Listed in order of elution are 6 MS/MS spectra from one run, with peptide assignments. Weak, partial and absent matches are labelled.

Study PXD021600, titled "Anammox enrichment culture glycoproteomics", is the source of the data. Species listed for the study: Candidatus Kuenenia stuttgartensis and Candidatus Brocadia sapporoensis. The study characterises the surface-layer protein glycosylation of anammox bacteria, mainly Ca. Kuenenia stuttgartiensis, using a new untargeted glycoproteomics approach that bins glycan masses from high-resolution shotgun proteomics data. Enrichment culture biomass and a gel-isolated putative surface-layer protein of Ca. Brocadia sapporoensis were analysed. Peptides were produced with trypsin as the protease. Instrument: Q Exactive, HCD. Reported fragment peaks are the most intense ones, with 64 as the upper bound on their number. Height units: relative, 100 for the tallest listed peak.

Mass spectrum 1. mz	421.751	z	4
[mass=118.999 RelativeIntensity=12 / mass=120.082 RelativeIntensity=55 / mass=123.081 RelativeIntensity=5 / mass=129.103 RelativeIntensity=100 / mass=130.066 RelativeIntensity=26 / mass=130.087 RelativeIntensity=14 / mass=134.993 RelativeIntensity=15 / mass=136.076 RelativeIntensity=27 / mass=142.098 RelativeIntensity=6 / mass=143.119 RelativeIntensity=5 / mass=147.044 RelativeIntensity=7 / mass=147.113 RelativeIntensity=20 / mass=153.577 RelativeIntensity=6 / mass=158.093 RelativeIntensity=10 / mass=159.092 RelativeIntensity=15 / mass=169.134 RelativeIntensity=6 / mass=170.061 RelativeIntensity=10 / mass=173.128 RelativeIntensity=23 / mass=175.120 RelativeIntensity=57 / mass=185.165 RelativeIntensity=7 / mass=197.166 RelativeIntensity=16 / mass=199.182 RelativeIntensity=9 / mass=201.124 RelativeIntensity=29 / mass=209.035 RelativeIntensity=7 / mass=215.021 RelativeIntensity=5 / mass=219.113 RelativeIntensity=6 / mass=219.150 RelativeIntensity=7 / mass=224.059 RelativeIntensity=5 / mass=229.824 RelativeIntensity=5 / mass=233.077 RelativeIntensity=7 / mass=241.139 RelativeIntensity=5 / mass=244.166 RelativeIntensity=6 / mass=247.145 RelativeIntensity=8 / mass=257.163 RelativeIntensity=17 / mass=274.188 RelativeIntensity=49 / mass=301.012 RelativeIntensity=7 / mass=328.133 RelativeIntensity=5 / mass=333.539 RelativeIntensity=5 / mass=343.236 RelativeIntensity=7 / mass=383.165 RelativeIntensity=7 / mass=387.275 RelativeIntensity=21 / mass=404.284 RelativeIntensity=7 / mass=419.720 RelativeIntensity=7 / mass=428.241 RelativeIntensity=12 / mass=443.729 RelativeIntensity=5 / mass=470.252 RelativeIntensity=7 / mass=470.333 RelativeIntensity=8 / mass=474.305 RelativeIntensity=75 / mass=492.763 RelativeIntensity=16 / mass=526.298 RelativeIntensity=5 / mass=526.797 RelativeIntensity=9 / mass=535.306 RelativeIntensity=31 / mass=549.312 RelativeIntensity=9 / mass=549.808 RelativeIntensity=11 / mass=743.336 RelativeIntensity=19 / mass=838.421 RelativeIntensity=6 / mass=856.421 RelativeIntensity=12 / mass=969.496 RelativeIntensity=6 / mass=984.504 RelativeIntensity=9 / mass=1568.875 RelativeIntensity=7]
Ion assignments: 175.120 [y1]; 274.188 [y2]; 387.275 [y3]; 474.305 [y4]; 428.241 [b7++]; 984.504 [b8]; 492.763 [b8++]; 549.312 [b9++]; 158.093 [y1-NH3]; 257.163 [y2-NH3]; 419.720 [b7-NH3++]; 343.236 [a3]; 549.808 [b9++ 13C]
Possible peptides:
* KIEVNRDELLSIVR (0.99)
PTMs: none; Matched intensity: 33%; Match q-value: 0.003; Precursor neutral mass: 1682.975 Da

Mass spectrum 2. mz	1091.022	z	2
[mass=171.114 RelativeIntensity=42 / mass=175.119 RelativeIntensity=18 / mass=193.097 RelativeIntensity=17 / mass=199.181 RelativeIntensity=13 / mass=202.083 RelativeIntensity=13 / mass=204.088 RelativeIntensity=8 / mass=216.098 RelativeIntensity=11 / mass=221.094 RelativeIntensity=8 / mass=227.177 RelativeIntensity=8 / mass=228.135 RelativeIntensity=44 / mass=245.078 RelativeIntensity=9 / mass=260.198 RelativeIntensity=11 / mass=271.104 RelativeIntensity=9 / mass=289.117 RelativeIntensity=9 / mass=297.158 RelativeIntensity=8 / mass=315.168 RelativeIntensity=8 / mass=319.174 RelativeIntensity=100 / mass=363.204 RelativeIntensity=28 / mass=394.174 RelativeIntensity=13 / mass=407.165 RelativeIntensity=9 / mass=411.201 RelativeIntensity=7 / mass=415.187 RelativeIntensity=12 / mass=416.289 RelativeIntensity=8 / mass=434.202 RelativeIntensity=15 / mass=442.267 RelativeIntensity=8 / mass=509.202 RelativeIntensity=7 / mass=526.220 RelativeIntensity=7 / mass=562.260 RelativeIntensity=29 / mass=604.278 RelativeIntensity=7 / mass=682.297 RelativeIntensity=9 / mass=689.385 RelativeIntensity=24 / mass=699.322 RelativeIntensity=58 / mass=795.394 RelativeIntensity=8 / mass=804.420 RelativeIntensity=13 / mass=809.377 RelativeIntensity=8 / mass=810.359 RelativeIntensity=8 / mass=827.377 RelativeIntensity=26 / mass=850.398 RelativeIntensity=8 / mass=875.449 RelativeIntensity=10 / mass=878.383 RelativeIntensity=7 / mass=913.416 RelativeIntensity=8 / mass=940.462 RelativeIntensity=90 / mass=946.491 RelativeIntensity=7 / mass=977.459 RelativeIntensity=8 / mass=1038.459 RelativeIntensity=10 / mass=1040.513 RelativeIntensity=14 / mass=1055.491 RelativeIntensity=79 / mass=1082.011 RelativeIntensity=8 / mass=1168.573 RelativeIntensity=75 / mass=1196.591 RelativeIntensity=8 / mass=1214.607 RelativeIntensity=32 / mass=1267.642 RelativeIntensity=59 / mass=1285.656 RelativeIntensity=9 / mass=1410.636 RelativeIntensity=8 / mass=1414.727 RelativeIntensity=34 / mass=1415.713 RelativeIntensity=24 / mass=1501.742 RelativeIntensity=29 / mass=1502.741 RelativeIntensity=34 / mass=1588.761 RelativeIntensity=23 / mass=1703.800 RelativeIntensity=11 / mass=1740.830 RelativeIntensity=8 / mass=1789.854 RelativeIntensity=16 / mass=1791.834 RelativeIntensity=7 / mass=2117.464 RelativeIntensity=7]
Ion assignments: no assignments
Possible peptides: no peptide assigned
Precursor neutral mass: 2180.029 Da
A peptide near this m/z would explain some peaks: VAGYSNSSFVIDLQHQDGSR, 2+, precursor 1090.53. Ions: 171.114 [b2]; 175.119 [y1]; 228.135 [b3]; 319.174 [y3]; 434.202 [y4]; 562.260 [y5]; 699.322 [y6]; 827.377 [y7]; 940.462 [y8]; 1055.491 [y9]; 1168.573 [y10]; 1267.642 [y11]; 1501.742 [y13]; 1588.761 [y14]; 1789.854 [y16]

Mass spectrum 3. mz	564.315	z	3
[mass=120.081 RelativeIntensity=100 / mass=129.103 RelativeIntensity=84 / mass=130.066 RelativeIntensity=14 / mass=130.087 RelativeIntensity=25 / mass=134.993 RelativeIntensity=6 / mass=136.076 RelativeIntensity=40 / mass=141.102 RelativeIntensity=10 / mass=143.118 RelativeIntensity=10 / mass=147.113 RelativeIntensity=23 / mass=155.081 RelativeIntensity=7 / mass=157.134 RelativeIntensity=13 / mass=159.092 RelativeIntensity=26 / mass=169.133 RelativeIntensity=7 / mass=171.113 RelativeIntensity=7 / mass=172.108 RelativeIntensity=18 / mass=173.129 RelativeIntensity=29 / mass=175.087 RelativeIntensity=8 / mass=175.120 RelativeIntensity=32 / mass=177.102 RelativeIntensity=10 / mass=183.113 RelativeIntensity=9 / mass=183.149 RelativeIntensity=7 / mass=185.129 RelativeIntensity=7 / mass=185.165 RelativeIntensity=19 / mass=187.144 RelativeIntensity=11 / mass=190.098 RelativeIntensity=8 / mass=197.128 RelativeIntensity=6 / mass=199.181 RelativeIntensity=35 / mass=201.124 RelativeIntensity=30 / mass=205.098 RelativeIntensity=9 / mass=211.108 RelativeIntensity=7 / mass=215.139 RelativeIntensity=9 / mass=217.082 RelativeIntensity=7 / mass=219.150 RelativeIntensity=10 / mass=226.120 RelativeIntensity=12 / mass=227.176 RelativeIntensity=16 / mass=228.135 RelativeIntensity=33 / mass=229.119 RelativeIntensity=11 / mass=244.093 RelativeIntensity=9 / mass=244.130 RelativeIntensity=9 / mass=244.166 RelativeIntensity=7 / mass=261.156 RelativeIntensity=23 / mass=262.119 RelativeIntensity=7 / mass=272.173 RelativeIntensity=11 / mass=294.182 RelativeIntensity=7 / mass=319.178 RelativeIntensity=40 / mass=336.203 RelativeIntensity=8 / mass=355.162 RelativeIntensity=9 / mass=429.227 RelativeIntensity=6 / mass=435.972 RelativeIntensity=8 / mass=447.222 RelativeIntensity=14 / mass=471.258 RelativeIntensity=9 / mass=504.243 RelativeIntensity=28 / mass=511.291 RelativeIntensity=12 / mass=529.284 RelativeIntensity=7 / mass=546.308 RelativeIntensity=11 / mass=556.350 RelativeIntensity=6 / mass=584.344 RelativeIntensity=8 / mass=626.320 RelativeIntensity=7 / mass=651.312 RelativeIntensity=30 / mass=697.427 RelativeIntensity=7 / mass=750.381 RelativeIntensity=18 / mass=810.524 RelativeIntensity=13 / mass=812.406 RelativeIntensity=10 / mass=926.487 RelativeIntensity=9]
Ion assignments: 147.113 [y1]; 261.156 [y2]; 447.222 [y4]; 504.243 [y5]; 651.312 [y6]; 750.381 [y7]; 227.176 [b2]; 697.427 [b6]; 129.103 [y1-H2O]; 130.087 [y1-NH3]; 244.130 [y2-NH3]; 199.181 [a2]; 244.093 [int GGE]; 262.119 [int FGG]; 471.258 [int LKDN]; 120.081 [F immonium]
Possible peptides:
* IILKDNLMVFGGENK (0.99)
PTMs: none; Matched intensity: 42%; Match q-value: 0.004; Precursor neutral mass: 1689.923 Da

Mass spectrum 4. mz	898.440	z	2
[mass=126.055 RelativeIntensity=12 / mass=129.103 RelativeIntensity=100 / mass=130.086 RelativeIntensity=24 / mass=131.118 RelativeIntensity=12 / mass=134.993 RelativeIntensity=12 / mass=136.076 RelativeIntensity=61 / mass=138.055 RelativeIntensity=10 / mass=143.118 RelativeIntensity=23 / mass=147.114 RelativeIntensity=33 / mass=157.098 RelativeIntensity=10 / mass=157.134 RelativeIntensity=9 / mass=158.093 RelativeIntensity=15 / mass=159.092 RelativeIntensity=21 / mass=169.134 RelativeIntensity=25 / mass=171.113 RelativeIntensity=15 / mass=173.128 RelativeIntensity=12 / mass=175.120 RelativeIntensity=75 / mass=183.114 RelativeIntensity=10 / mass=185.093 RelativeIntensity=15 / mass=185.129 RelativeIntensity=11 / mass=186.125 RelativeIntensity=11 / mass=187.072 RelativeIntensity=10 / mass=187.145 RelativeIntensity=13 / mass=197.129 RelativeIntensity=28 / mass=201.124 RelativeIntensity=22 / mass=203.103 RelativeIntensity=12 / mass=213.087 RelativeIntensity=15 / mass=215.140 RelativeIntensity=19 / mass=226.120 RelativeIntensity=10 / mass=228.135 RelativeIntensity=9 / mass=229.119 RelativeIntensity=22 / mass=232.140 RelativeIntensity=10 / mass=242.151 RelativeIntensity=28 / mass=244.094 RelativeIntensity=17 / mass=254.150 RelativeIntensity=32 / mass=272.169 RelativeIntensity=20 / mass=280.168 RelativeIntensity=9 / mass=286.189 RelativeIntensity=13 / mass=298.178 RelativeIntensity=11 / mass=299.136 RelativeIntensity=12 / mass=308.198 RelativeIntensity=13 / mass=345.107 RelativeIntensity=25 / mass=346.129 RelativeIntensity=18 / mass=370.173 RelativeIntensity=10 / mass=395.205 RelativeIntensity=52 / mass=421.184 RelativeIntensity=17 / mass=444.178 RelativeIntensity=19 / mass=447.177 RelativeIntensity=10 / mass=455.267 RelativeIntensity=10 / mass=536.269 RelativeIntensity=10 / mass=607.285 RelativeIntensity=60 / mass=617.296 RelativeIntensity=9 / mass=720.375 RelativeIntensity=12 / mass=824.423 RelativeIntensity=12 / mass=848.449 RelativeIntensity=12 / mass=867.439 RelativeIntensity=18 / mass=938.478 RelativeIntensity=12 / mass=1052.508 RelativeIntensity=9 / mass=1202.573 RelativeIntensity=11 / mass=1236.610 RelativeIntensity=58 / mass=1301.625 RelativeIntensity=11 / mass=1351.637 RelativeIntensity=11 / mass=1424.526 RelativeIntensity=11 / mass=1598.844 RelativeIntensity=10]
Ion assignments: 175.120 [y1]; 232.140 [y2]; 395.205 [y3]; 607.285 [y5]; 720.375 [y6]; 867.439 [y7]; 938.478 [y8]; 1052.508 [y9]; 1236.610 [y11]; 1351.637 [y12]; 215.140 [b2]; 158.093 [y1-NH3]; 197.129 [b2-H2O]; 298.178 [b3-H2O]; 187.145 [a2]; 299.136 [int PSN]; 370.173 [int PSNA]; 447.177 [int TTED]; 136.076 [Y immonium]
Possible peptides:
* ITTEDPSNAFIPDYGR (0.90)
PTMs: none; Matched intensity: 39%; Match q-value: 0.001; Precursor neutral mass: 1794.865 Da

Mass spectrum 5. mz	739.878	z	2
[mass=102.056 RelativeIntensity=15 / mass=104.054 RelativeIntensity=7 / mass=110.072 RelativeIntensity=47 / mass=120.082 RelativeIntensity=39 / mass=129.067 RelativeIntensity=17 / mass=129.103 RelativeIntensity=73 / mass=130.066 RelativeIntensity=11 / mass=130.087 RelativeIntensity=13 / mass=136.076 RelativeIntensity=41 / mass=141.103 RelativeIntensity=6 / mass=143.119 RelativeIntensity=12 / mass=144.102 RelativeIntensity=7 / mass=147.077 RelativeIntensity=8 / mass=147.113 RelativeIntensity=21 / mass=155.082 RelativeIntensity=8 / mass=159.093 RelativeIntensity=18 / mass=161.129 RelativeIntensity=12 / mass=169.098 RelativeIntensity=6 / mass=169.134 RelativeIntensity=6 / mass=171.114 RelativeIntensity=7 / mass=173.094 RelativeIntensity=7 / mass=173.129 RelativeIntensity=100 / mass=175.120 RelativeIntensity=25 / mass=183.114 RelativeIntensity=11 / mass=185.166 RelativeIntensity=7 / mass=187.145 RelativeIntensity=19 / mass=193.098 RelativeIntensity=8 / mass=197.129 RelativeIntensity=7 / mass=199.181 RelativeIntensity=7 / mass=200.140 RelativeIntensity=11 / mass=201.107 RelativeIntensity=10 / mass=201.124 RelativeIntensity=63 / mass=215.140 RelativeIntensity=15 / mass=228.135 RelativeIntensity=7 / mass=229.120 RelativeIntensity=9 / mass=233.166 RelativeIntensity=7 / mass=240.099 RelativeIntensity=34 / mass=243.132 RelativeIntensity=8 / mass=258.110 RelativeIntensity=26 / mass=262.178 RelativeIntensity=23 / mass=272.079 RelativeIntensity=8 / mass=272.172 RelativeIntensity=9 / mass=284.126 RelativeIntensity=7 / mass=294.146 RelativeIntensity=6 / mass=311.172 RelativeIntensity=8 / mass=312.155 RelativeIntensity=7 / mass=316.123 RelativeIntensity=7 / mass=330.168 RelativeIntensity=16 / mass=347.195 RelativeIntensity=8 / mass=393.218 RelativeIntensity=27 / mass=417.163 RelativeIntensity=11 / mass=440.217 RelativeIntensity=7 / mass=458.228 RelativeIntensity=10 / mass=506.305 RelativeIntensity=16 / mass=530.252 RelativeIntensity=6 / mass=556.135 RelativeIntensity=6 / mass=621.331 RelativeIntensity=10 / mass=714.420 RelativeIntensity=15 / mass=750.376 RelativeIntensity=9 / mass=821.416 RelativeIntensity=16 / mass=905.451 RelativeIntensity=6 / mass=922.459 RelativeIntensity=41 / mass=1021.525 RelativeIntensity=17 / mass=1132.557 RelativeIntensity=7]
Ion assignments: no assignments
Possible peptides: not identified
Precursor neutral mass: 1477.741 Da

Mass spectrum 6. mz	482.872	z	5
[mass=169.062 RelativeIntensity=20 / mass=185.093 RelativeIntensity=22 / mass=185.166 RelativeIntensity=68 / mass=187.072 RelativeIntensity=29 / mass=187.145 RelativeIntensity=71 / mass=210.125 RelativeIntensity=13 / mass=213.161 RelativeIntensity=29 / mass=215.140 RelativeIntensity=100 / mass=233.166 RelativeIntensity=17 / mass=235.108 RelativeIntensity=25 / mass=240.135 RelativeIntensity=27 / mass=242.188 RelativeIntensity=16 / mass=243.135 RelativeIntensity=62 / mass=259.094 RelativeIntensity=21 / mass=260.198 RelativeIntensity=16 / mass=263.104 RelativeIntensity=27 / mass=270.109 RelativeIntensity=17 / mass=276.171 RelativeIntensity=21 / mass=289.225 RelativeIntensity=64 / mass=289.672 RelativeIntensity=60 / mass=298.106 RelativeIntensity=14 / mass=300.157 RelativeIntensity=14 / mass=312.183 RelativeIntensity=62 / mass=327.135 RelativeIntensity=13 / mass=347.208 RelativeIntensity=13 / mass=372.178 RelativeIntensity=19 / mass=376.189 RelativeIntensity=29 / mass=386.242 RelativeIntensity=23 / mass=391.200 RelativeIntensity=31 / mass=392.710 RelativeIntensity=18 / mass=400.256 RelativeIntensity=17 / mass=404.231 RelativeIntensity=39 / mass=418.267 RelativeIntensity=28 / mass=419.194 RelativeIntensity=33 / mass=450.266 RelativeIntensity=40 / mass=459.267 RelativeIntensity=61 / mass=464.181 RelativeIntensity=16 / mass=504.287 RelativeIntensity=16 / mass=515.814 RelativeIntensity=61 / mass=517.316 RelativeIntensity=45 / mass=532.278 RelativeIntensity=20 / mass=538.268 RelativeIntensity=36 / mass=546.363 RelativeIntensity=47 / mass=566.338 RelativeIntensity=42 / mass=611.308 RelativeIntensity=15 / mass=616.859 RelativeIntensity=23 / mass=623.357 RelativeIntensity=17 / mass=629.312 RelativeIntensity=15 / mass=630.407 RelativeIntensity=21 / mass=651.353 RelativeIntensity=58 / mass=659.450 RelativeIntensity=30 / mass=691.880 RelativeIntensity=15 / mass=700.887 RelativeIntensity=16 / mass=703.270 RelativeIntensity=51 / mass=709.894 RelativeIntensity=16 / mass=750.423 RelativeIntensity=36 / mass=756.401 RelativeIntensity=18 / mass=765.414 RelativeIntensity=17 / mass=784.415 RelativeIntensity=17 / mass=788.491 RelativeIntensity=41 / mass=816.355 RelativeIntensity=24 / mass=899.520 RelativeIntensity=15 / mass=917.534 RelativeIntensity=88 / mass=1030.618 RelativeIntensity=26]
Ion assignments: no assignments
Possible peptides: unassigned
Precursor neutral mass: 2409.324 Da